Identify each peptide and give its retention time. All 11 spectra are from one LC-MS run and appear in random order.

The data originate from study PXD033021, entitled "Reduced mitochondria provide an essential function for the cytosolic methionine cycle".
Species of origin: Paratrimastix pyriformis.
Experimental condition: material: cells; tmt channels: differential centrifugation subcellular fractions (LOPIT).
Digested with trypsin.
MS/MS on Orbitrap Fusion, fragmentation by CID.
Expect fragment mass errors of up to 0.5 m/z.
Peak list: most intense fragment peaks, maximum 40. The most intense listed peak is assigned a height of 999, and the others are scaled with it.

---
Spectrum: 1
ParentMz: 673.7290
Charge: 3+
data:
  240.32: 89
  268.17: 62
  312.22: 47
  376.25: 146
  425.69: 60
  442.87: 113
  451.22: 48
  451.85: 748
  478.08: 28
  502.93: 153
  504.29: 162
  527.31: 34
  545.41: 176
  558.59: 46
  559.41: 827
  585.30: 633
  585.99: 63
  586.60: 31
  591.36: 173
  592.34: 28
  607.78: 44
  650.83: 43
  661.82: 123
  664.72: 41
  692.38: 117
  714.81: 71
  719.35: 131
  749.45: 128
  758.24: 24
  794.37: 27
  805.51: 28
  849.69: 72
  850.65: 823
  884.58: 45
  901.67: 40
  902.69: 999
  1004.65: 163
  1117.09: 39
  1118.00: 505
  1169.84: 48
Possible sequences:
1. (tmt)-FAASIMPGIPLTSQK(tmt)	99%
Identified fragments: 376.25 y1 | 451.85 y6++ | 502.93 b8++ | 504.29 y2 | 559.41 b9++ | 585.30 y9++ | 591.36 y3 | 592.34 y3 isotope | 650.83 y10++ | 664.72 b11++ | 692.38 y4 | 719.35 b5 | 749.45 b13-H2O++ | 805.51 y5 | 850.65 b6 | 884.58 y6-H2O | 902.69 y6 | 1004.65 b8 | 1169.84 y9
tR = 135.6 min

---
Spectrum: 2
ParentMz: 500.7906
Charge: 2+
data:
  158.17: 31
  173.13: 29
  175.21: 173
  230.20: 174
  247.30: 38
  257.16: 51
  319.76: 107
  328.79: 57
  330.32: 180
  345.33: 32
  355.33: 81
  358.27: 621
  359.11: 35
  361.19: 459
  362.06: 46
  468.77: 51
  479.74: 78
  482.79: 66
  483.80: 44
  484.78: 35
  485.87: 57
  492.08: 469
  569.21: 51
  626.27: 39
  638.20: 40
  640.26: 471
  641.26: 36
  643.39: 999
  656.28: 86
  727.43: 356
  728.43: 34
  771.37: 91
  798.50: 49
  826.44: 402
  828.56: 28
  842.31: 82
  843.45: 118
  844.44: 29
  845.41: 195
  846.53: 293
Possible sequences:
1. (tmt)-QPNSAVR	95%
Identified fragments: 158.17 y1-NH3 | 175.21 y1 | 257.16 y2-NH3 | 330.32 a1 | 345.33 y3 | 358.27 b1 | 359.11 b1 isotope | 492.08 parent-H2O++ | 569.21 b3 | 626.27 y6-NH3 | 643.39 y6 | 656.28 b4 | 727.43 b5 | 728.43 b5 isotope | 798.50 a6 | 826.44 b6
tR = 30.8 min

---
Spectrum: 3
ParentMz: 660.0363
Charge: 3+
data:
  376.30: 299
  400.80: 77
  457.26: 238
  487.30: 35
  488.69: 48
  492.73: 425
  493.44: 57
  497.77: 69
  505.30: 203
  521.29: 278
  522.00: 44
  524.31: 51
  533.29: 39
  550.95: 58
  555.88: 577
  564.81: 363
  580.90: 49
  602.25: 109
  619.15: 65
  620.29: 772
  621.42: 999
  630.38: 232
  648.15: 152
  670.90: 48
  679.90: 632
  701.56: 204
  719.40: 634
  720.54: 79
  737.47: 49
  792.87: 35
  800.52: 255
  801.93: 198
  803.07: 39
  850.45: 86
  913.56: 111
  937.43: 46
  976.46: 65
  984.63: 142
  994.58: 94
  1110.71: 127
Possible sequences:
1. (tmt)-VSDGLVLAGSMVDEK(tmt)	99%
Identified fragments: 376.30 y1 | 400.80 b6++ | 457.26 b7++ | 487.30 y2-H2O | 492.73 b8++ | 497.77 y7++ | 505.30 y2 | 521.29 b9++ | 524.31 y8-H2O++ | 533.29 y8++ | 555.88 b10-H2O++ | 564.81 b10++ | 580.90 y9-H2O++ | 602.25 y3-H2O | 620.29 y3 | 621.42 b11-H2O++ | 630.38 b11++ or y10-H2O++ | 670.90 b12-H2O++ | 679.90 b12++ | 701.56 b5 or y4-H2O | 719.40 y4 | 720.54 y4 isotope | 737.47 b13++ | 792.87 b14-H2O++ | 800.52 b6 | 801.93 b14++ | 850.45 y5 | 913.56 b7 | 937.43 y6 | 976.46 y7-H2O | 984.63 b8 | 994.58 y7 | 1110.71 b10-H2O
tR = 124.5 min

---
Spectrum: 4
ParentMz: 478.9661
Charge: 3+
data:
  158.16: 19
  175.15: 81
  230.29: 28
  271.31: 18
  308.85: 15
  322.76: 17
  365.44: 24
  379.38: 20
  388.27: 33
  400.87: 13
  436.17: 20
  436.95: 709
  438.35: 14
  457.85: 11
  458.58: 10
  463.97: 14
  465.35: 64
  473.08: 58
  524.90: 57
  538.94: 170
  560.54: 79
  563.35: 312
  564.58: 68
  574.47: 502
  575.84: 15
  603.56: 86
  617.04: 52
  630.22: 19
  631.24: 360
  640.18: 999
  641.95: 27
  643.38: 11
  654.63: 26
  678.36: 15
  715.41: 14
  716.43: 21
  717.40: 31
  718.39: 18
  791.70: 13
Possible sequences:
1. (tmt)-GK(tmt)LDGFALR	99%
Identified fragments: 175.15 y1 | 436.95 b4++ | 465.35 b5++ | 473.08 parent-H2O+++ | 538.94 b6++ | 563.35 y5 | 574.47 b7++ | 631.24 b8++
tR = 83.5 min

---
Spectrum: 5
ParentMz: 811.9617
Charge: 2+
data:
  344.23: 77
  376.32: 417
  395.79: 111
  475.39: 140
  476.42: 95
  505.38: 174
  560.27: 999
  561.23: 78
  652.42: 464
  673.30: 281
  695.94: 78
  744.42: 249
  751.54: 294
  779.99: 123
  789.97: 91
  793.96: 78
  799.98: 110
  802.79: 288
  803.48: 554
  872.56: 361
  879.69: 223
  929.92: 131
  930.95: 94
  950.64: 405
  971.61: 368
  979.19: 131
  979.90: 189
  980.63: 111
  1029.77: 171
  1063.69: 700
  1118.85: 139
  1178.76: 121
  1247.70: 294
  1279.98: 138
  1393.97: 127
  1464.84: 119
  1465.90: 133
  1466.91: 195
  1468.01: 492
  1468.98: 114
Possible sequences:
1. (tmt)-NTDIAQVFEK(tmt)	99%
Identified fragments: 344.23 b1 | 376.32 y1 | 505.38 y2 | 560.27 b3 | 561.23 b3 isotope | 652.42 y3 | 673.30 b4 | 744.42 b5 | 751.54 y4 | 802.79 parent-H2O++ | 872.56 b6 | 879.69 y5 | 950.64 y6 | 971.61 b7 | 1063.69 y7 | 1178.76 y8 | 1247.70 b9
tR = 106.8 min

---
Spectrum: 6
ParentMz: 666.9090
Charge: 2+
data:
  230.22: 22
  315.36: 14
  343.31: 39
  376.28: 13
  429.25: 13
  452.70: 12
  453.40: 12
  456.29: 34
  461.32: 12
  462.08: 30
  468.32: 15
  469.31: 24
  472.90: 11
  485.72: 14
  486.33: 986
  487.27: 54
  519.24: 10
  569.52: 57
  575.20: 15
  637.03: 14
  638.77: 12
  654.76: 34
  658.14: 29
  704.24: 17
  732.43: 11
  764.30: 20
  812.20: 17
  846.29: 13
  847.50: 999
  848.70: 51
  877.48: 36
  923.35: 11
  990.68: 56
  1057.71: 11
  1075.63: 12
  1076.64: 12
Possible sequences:
1. (tmt)-ILIYDPLTR	99%
Identified fragments: 343.31 b1 | 456.29 b2 | 469.31 y4-NH3 | 486.33 y4 | 487.27 y4 isotope | 569.52 b3 | 658.14 parent-H2O++ | 847.50 b5 | 877.48 y7 | 990.68 y8
tR = 127.8 min

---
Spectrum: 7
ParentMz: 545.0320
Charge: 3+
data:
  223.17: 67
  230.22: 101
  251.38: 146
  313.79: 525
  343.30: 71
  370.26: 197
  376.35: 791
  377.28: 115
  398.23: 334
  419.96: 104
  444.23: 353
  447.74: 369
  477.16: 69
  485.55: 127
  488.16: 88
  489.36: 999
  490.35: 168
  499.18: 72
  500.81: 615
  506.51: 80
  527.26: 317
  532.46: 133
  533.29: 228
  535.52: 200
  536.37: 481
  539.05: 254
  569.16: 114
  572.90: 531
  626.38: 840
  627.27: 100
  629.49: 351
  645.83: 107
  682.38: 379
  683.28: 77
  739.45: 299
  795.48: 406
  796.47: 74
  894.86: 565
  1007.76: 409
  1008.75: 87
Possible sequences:
1. (tmt)-LPEILVIHLK(tmt)	99%
Identified fragments: 313.79 y3++ | 343.30 b1 | 370.26 y4++ | 376.35 y1 | 377.28 y1 isotope | 398.23 b5++ | 419.96 y5++ | 447.74 b6++ | 489.36 y2 | 490.35 y2 isotope | 533.29 y7++ | 539.05 parent-H2O+++ | 572.90 b8++ | 626.38 y3 | 627.27 y3 isotope | 629.49 b9++ | 645.83 y9++ | 682.38 b4 | 683.28 b4 isotope | 739.45 y4 | 795.48 b5 | 796.47 b5 isotope | 1007.76 b7 | 1008.75 b7 isotope
tR = 130.5 min

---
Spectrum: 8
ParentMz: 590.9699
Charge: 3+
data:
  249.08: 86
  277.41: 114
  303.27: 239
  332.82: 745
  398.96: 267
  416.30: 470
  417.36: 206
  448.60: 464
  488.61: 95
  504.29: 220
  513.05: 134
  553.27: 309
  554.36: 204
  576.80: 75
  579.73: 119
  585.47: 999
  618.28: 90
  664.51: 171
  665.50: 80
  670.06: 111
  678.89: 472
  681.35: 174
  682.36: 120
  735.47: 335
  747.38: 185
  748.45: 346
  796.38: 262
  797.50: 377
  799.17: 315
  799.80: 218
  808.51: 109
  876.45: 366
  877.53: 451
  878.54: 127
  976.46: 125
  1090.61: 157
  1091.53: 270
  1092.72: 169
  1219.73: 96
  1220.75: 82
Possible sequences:
1. (tmt)-WTTEEVDQHLQR	99%
Identified fragments: 277.41 y4++ | 303.27 y2 | 398.96 y6++ | 416.30 y3 or b1 | 448.60 y7++ | 488.61 b6++ | 513.05 y8++ | 553.27 y4 | 576.80 y9++ | 618.28 b3 | 681.35 y5 | 747.38 b4 | 796.38 y6 | 799.17 b11++ | 876.45 b5 | 1090.61 b7
tR = 73.4 min

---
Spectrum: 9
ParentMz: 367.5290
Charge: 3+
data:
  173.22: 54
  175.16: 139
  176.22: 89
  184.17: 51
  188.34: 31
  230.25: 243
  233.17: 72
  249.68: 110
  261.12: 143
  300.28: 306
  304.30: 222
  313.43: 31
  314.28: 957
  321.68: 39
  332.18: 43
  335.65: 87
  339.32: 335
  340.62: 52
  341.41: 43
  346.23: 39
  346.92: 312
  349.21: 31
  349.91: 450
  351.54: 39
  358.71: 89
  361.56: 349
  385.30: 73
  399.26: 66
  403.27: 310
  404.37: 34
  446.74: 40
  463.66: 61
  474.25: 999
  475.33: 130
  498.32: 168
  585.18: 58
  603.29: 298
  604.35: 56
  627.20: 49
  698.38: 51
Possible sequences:
1. (tmt)-HMEAVER	99%
Identified fragments: 175.16 y1 | 184.17 b1++ | 249.68 b2++ | 304.30 y2 | 314.28 b3++ | 339.32 a1 | 349.91 b4++ | 358.71 y6-H2O++ | 361.56 parent-H2O+++ | 385.30 y3-H2O | 399.26 b5++ | 403.27 y3 | 404.37 y3 isotope | 474.25 y4 | 475.33 y4 isotope | 498.32 b2 | 603.29 y5 | 604.35 y5 isotope | 627.20 b3 | 698.38 b4
tR = 32.8 min

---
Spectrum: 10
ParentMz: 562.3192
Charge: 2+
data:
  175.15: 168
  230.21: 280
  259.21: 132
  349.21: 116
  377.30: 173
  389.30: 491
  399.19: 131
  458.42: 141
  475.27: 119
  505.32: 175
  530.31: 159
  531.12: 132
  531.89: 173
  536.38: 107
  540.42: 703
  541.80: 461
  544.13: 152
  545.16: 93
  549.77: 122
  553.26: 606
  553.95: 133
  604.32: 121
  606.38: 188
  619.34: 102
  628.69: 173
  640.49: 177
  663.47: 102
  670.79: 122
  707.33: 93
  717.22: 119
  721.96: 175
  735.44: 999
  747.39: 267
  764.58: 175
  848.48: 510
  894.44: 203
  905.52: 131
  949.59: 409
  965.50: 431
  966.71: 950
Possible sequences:
1. (tmt)-FQTELTR	99%
Identified fragments: 175.15 y1 | 259.21 y2-NH3 | 349.21 a1 | 377.30 b1 | 389.30 y3 | 505.32 b2 | 553.26 parent-H2O++ | 606.38 b3 | 619.34 y5 | 735.44 b4 | 747.39 y6 | 848.48 b5 | 949.59 b6
tR = 71.6 min

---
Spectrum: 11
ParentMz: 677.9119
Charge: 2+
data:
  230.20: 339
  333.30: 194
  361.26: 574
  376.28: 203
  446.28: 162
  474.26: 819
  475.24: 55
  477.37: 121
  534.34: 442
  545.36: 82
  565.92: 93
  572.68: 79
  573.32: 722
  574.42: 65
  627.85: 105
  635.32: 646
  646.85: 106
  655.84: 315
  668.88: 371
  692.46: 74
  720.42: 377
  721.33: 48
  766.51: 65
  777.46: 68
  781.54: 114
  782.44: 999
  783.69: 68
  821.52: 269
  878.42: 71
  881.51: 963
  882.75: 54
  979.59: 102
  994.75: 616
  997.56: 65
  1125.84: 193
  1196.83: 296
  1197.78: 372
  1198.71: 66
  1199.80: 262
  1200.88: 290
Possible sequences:
1. (tmt)-MIVFTGTK(tmt)	99%
Identified fragments: 333.30 a1 | 361.26 b1 | 376.28 y1 | 446.28 a2 | 474.26 b2 | 475.24 b2 isotope | 477.37 y2 | 534.34 y3 | 545.36 a3 | 573.32 b3 | 574.42 b3 isotope | 635.32 y4 | 668.88 parent-H2O++ | 692.46 a4 | 720.42 b4 | 721.33 b4 isotope | 782.44 y5 | 821.52 b5 | 878.42 b6 | 881.51 y6 | 979.59 b7 | 994.75 y7
tR = 104.1 min